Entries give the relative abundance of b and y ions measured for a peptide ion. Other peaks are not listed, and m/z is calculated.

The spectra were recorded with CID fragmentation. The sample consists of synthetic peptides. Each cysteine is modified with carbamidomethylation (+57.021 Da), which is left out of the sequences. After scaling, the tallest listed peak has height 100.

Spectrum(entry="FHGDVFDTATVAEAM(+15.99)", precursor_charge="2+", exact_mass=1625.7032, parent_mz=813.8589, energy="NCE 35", peakList=[
    (237.09, 9, "y2"),
    (285.13, 2, "b2"),
    (342.16, 1, "b3"),
    (366.13, 8, "y3"),
    (437.17, 51, "y4"),
    (457.18, 2, "b4"),
    (460.20, 5, "b8++"),
    (536.24, 15, "y5"),
    (546.24, 1, "b10++"),
    (556.25, 10, "b5"),
    (595.78, 2, "b11++"),
    (631.30, 5, "b12++"),
    (637.29, 25, "y6"),
    (695.82, 13, "b13++"),
    (703.32, 14, "b6"),
    (708.32, 12, "y7"),
    (731.34, 18, "b14++"),
    (740.32, 1, "y14++"),
    (818.35, 4, "b7"),
    (919.39, 15, "b8"),
    (924.40, 6, "y9"),
    (990.43, 35, "b9"),
    (1071.47, 8, "y10"),
    (1091.48, 25, "b10"),
    (1170.53, 1, "y11"),
    (1190.55, 100, "b11"),
    (1261.58, 45, "b12"),
    (1285.56, 1, "y12"),
    (1342.58, 1, "y13"),
    (1390.63, 48, "b13"),
    (1461.66, 30, "b14"),
    (1479.64, 1, "y14")
])

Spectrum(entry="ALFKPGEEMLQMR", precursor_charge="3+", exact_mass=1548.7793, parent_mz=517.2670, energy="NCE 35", peakList=[
    (175.12, 3, "y1"),
    (185.13, 6, "b2"),
    (230.65, 1, "b4++"),
    (274.15, 3, "y4++"),
    (279.18, 1, "b5++"),
    (306.16, 4, "y2"),
    (332.20, 1, "b3"),
    (339.67, 4, "y5++"),
    (372.21, 5, "b7++"),
    (404.20, 2, "y6++"),
    (434.22, 13, "y3"),
    (460.29, 6, "b4"),
    (468.72, 2, "y7++"),
    (497.23, 2, "y8++"),
    (502.25, 20, "b9++"),
    (545.75, 5, "y9++"),
    (547.30, 9, "y4"),
    (557.34, 2, "b5"),
    (558.79, 9, "b10++"),
    (609.80, 4, "y10++"),
    (614.37, 2, "b6"),
    (622.82, 5, "b11++"),
    (678.34, 5, "y5"),
    (683.34, 100, "y11++"),
    (688.34, 5, "b12++"),
    (739.88, 2, "y12++"),
    (743.41, 2, "b7"),
    (807.39, 1, "y6"),
    (872.45, 5, "b8"),
    (936.43, 1, "y7"),
    (1003.49, 1, "b9"),
    (1090.50, 1, "y9"),
    (1116.58, 1, "b10")
])

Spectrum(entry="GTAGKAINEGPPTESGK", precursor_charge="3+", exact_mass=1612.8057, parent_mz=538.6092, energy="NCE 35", peakList=[
    (159.08, 2, "b2"),
    (204.13, 1, "y2"),
    (210.61, 1, "y4++"),
    (230.11, 1, "b3"),
    (243.64, 1, "b6++"),
    (287.14, 1, "b4"),
    (291.17, 4, "y3"),
    (300.18, 1, "b7++"),
    (309.66, 1, "y6++"),
    (357.20, 2, "b8++"),
    (358.18, 67, "y7++"),
    (386.70, 15, "y8++"),
    (415.23, 2, "b5"),
    (420.21, 1, "y4"),
    (421.72, 7, "b9++"),
    (450.23, 23, "b10++"),
    (451.22, 16, "y9++"),
    (486.27, 5, "b6"),
    (498.76, 7, "b11++"),
    (508.24, 9, "y10++"),
    (521.26, 7, "y5"),
    (547.29, 1, "b12++"),
    (564.78, 1, "y11++"),
    (597.81, 1, "b13++"),
    (599.35, 10, "b7"),
    (600.30, 4, "y12++"),
    (618.31, 23, "y6"),
    (662.33, 3, "b14++"),
    (664.35, 2, "y13++"),
    (692.86, 26, "y14++"),
    (705.85, 1, "b15++"),
    (713.39, 5, "b8"),
    (715.36, 53, "y7"),
    (728.38, 100, "y15++"),
    (734.36, 1, "b16++"),
    (772.38, 20, "y8"),
    (778.90, 1, "y16++"),
    (842.44, 8, "b9"),
    (899.46, 19, "b10"),
    (901.43, 6, "y9"),
    (1015.47, 1, "y10"),
    (1128.55, 1, "y11"),
    (1199.59, 1, "y12"),
    (1327.69, 1, "y13")
])

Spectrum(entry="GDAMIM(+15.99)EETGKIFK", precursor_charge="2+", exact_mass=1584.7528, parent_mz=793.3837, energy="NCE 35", peakList=[
    (244.09, 4, "b3"),
    (294.18, 10, "y2"),
    (375.13, 7, "b4"),
    (407.27, 10, "y3"),
    (476.26, 2, "y8++"),
    (488.22, 8, "b5"),
    (535.36, 4, "y4"),
    (549.78, 4, "y9++"),
    (590.25, 8, "b11++"),
    (592.38, 11, "y5"),
    (606.32, 21, "y10++"),
    (635.25, 3, "b6"),
    (671.84, 20, "y11++"),
    (693.43, 16, "y6"),
    (707.36, 100, "y12++"),
    (720.33, 4, "b13++"),
    (764.30, 8, "b7"),
    (822.47, 14, "y7"),
    (893.34, 6, "b8"),
    (951.51, 23, "y8"),
    (994.39, 4, "b9"),
    (1051.41, 4, "b10"),
    (1098.55, 38, "y9"),
    (1179.50, 8, "b11"),
    (1211.63, 20, "y10"),
    (1292.59, 22, "b12"),
    (1342.67, 3, "y11"),
    (1413.71, 1, "y12"),
    (1439.65, 12, "b13")
])

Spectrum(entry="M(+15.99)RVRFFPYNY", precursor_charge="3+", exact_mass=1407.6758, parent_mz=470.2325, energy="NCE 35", peakList=[
    (182.08, 14, "y1"),
    (202.11, 1, "b3++"),
    (280.16, 1, "b4++"),
    (296.12, 4, "y2"),
    (304.14, 1, "b2"),
    (353.69, 1, "b5++"),
    (403.21, 1, "b3"),
    (427.23, 19, "b6++"),
    (475.76, 3, "b7++"),
    (553.28, 1, "y8++"),
    (556.24, 1, "y4"),
    (557.29, 45, "b8++"),
    (559.31, 1, "b4"),
    (614.31, 100, "b9++"),
    (631.33, 1, "y9++"),
    (703.31, 1, "y5"),
    (706.38, 1, "b5"),
    (850.38, 1, "y6"),
    (853.45, 1, "b6")
])

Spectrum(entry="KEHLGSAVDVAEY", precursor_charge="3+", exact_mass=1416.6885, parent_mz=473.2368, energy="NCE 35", peakList=[
    (182.08, 91, "y1"),
    (198.11, 1, "b3++"),
    (258.14, 1, "b2"),
    (283.16, 1, "b5++"),
    (311.12, 17, "y2"),
    (362.19, 1, "b7++"),
    (382.16, 8, "y3"),
    (395.20, 1, "b3"),
    (411.73, 3, "b8++"),
    (481.23, 1, "y4"),
    (508.29, 1, "b4"),
    (518.77, 25, "b10++"),
    (554.29, 100, "b11++"),
    (565.31, 2, "b5"),
    (580.78, 1, "y11++"),
    (596.26, 2, "y5"),
    (645.30, 2, "y12++"),
    (652.34, 1, "b6"),
    (695.32, 1, "y6"),
    (723.38, 1, "b7"),
    (766.36, 1, "y7"),
    (822.45, 1, "b8"),
    (853.39, 1, "y8"),
    (910.42, 1, "y9"),
    (937.47, 1, "b9"),
    (1036.54, 1, "b10"),
    (1107.58, 1, "b11")
])

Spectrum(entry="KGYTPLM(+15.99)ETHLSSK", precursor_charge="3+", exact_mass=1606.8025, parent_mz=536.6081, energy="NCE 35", peakList=[
    (161.09, 1, "y3++"),
    (175.10, 1, "b3++"),
    (186.12, 1, "b2"),
    (217.63, 1, "y4++"),
    (234.14, 3, "y2"),
    (274.15, 2, "b5++"),
    (286.16, 4, "y5++"),
    (321.18, 10, "y3"),
    (330.69, 1, "b6++"),
    (336.69, 8, "y6++"),
    (349.19, 1, "b3"),
    (401.21, 1, "y7++"),
    (404.21, 5, "b7++"),
    (434.26, 12, "y4"),
    (450.23, 7, "b4"),
    (468.73, 2, "b8++"),
    (474.73, 13, "y8++"),
    (519.25, 7, "b9++"),
    (531.27, 20, "y9++"),
    (547.29, 9, "b5"),
    (571.32, 15, "y5"),
    (579.79, 45, "y10++"),
    (587.78, 7, "b10++"),
    (630.32, 14, "y11++"),
    (644.32, 10, "b11++"),
    (660.37, 15, "b6"),
    (672.37, 10, "y6"),
    (687.84, 9, "b12++"),
    (711.85, 10, "y12++"),
    (731.36, 22, "b13++"),
    (740.36, 100, "y13++"),
    (801.41, 19, "y7"),
    (807.41, 2, "b7"),
    (936.45, 3, "b8"),
    (948.45, 9, "y8"),
    (1037.50, 2, "b9"),
    (1061.53, 1, "y9"),
    (1158.58, 6, "y10"),
    (1174.56, 1, "b10"),
    (1259.63, 1, "y11"),
    (1287.64, 1, "b11")
])

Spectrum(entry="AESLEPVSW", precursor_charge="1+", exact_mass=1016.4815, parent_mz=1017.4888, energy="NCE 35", peakList=[
    (288.12, 1, "b3"),
    (292.13, 6, "y2"),
    (391.20, 1, "y3"),
    (401.20, 2, "b4"),
    (488.25, 100, "y4"),
    (530.25, 7, "b5"),
    (617.29, 10, "y5"),
    (627.30, 2, "b6"),
    (726.37, 39, "b7"),
    (730.38, 3, "y6"),
    (813.40, 44, "b8"),
    (817.41, 7, "y7"),
    (946.45, 1, "y8")
])

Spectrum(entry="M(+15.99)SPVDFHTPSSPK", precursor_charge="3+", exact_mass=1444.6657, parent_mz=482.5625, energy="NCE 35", peakList=[
    (147.11, 1, "y1"),
    (166.10, 1, "y3++"),
    (235.07, 13, "b2"),
    (244.17, 1, "y2"),
    (258.14, 1, "y5++"),
    (308.67, 1, "y6++"),
    (331.20, 1, "y3"),
    (332.13, 1, "b3"),
    (377.20, 2, "y7++"),
    (415.68, 2, "b7++"),
    (418.23, 1, "y4"),
    (431.20, 1, "b4"),
    (450.73, 54, "y8++"),
    (466.20, 4, "b8++"),
    (508.25, 4, "y9++"),
    (515.28, 8, "y5"),
    (546.22, 13, "b5"),
    (557.78, 4, "y10++"),
    (558.24, 2, "b10++"),
    (601.76, 1, "b11++"),
    (606.31, 100, "y11++"),
    (616.33, 6, "y6"),
    (649.82, 8, "y12++"),
    (650.29, 8, "b12++"),
    (693.29, 1, "b6"),
    (753.39, 1, "y7"),
    (830.35, 1, "b7"),
    (900.46, 1, "y8"),
    (931.40, 1, "b8"),
    (1015.48, 1, "y9"),
    (1115.48, 1, "b10")
])